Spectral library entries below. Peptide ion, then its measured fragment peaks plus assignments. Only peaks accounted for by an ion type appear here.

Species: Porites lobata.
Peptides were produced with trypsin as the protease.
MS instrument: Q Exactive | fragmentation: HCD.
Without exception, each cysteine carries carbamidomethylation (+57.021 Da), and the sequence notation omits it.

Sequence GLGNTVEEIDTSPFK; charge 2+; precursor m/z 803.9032
120.081:6 = immonium F
129.102:7 = y1-H2O
130.086:5 = y1-NH3
143.118:50 = a2
147.113:12 = y1
171.113:30 = b2
172.072:11 = internal GN
173.128:7 = internal TV-CO
183.113:6 = internal TV-H2O
201.123:7 = internal TV
216.098:8 = internal NT
217.134:4 = internal PF-CO
228.134:8 = b3
245.127:4 = internal PF
255.109:10 = internal GNT-H2O
273.119:16 = internal GNT
294.181:10 = y2
342.177:9 = b4
373.224:4 = y3-H2O
391.234:53 = y3
425.214:12 = b5-H2O
426.197:9 = b5-NH3
443.226:9 = b5
478.266:19 = y4
524.282:15 = b6-H2O
525.263:11 = b6-NH3
579.313:28 = y5
624.314:7 = y11-H2O^2
694.341:32 = y6
709.843:5 = y13-H2O^2
783.351:4 = b8-NH3
794.897:5 = p-H2O^2
807.425:22 = y7
918.459:5 = y8-H2O
936.467:34 = y8
1047.499:18 = y9-H2O
1065.509:100 = y9
1164.578:46 = y10
1247.616:5 = y11-H2O
1265.627:23 = y11
1419.670:4 = y13-NH3
1436.685:7 = y13
Reliability: 0.99

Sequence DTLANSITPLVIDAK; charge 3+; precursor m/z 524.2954
129.102:85 = y1-H2O
130.086:19 = y1-NH3
147.113:37 = y1
183.149:37 = internal PL-CO
186.087:11 = internal AN
189.087:57 = a2
201.123:26 = y2-NH3
202.082:13 = internal NS
211.144:36 = internal PL
215.139:21 = internal TL
217.082:35 = b2
218.150:71 = y2
310.212:26 = internal PLV
312.155:33 = b3-H2O
330.165:18 = b3
333.176:29 = y3
378.237:45 = y7^2
446.261:35 = y4
538.323:21 = internal PLVID
545.329:51 = y5
584.268:35 = b6-H2O
602.278:32 = b6
658.412:29 = y6
755.466:100 = y7
856.512:35 = y8
Reliability: 0.99

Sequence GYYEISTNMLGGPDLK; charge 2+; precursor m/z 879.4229
129.102:7 = y1-H2O
130.086:6 = y1-NH3
136.076:100 = immonium Y
147.113:11 = y1
193.097:21 = a2
213.087:5 = internal PD
215.139:5 = internal EI-CO
221.092:19 = b2
243.134:3 = internal EI
260.197:16 = y2
265.118:12 = internal YE-CO
270.108:4 = internal GPD
293.113:62 = internal YE
326.171:4 = internal PDL
327.132:5 = internal YY
384.155:34 = b3
406.197:8 = internal YEI
472.277:15 = y4
485.203:14 = a4
513.198:30 = b4
529.298:21 = y5
586.320:52 = y6
598.287:7 = a5
626.282:5 = b5
699.404:21 = y7
830.444:11 = y8
944.487:16 = y9
1045.535:21 = y10
1114.558:4 = y11-H2O
1132.567:74 = y11
1245.652:25 = y12
1374.694:11 = y13
Reliability: 0.99

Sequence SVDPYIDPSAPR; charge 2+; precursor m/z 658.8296
136.076:25 = immonium Y
159.113:48 = a2
175.119:4 = y1
185.092:6 = internal PS
187.108:25 = b2
213.087:7 = internal DP
215.103:2 = internal VD
233.128:25 = internal PY-CO
249.160:7 = internal YI-CO
255.145:2 = y2-NH3
261.123:26 = internal PY
272.172:8 = y2
277.154:7 = internal YI
302.134:14 = b3
371.193:2 = a4
374.207:4 = internal PYI
376.150:17 = internal DPY
392.182:3 = internal YID
399.187:2 = b4
489.234:17 = internal DPYI
508.264:32 = y9^2
527.293:100 = y5
562.250:2 = b5
565.777:4 = y10^2
642.320:31 = y6
675.332:2 = b6
755.404:24 = y7
918.467:13 = y8
1015.520:25 = y9
1130.546:9 = y10
Reliability: 0.99